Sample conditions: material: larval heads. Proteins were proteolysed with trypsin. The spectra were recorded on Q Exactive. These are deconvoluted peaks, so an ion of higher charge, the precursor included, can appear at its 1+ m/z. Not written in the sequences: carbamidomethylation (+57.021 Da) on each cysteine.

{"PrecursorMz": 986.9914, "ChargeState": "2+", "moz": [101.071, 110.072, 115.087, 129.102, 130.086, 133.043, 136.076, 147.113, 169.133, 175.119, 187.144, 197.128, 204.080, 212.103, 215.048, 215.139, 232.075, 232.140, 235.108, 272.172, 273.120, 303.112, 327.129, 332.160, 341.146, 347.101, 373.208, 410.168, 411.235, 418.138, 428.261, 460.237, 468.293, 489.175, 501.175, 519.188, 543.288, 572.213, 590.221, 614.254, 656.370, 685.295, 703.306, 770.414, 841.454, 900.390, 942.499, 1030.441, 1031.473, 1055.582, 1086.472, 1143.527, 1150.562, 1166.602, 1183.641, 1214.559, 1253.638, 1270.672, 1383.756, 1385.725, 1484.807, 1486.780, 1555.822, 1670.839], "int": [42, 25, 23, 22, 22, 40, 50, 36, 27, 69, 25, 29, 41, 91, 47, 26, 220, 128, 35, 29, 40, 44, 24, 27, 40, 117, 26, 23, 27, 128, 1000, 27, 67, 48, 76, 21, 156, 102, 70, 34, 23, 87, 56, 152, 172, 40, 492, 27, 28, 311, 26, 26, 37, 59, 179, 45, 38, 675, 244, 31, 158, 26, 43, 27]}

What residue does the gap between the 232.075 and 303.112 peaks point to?
Spacing 71.037 -> alanine (A), residue mass 71.037.

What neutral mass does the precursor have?
Subtract 1.00728 from the m/z and multiply the result by 2: 1971.968 Da.

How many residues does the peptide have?
19 amino acid residues.

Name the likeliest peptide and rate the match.
ACADATLSQITANIDPVGR, almost certain, 99%

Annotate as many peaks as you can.
immonium Q 101.071
immonium C(cam) 133.043
int. PV-CO 169.133
y1 175.119
int. TL-CO 187.144
int. PV 197.128
a2 204.080
int. TL 215.139
b2 232.075
y2 232.140
b3 303.112
int. CAD 347.101
int. ATLS 373.208
y4-NH3 411.235
b4 418.138
y4 428.261
b5 489.175
y5 543.288
b6-H2O 572.213
b6 590.221
y6 656.370
b7-H2O 685.295
b7 703.306
y7 770.414
y8 841.454
b9-H2O 900.390
y9 942.499
b10 1031.473
y10 1055.582
y11 1183.641
y12-NH3 1253.638
y12 1270.672
y13 1383.756
y14 1484.807

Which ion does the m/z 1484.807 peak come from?
Peak m/z 1484.807 -> y14: the last 14 residues (TLSQITANIDPVGR), charge 1+.

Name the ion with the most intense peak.
The annotation at m/z 428.261 is y4, which stands for the last 4 residues (PVGR), charge 1+.

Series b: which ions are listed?
b2, b3, b4, b5, b6, b7 and b10.

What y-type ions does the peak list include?
y1, y2, y4, y5, y6, y7, y8, y9, y10, y11, y12, y13 and y14.